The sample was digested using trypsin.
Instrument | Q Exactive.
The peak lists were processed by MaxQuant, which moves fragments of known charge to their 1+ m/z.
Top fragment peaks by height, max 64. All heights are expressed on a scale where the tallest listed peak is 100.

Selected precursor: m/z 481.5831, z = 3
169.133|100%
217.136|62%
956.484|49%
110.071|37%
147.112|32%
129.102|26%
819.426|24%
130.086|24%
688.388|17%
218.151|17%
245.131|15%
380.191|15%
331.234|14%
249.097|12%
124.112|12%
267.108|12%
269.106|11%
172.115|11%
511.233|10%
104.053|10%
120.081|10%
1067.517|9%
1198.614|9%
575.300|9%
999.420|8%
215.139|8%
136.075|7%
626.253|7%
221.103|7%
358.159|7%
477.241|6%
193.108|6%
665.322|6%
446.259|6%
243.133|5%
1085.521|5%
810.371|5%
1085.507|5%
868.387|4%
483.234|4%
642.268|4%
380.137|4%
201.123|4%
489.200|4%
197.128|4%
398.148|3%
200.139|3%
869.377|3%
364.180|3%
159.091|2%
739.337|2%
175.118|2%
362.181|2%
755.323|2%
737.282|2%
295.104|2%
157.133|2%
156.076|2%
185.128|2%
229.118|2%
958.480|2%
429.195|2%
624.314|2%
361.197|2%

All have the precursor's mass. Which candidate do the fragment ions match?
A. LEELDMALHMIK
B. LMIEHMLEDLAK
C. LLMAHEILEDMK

B, i.e. LMIEHMLEDLAK.

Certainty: firm, 99%
Interpreted peaks: {"imm. M": 104.05, "imm. H": 110.07, "y1-18": 129.10, "y1-17": 130.09, "y1": 147.11, "internal LA-28": 157.13, "internal LA": 185.13, "y2-18": 200.14, "y2-17": 201.12, "internal IE-28": 215.14, "a2": 217.14, "y2": 218.15, "internal DL": 229.12, "internal IE": 243.13, "b2": 245.13, "internal EH-18": 249.10, "internal EH": 267.11, "internal HM": 269.11, "y3": 331.23, "internal LED": 358.16, "internal IEH-18": 362.18, "internal EHM-18": 380.14, "internal IEH": 380.19, "internal EHM": 398.15, "internal EDLA": 429.20, "y4": 446.26, "internal MLED": 489.20, "internal MIEH": 511.23, "y5": 575.30, "b5": 624.31, "y11^2": 665.32, "y6": 688.39, "y7": 819.43, "y8": 956.48, "y9-18": 1067.52, "y9": 1085.52, "y10": 1198.61}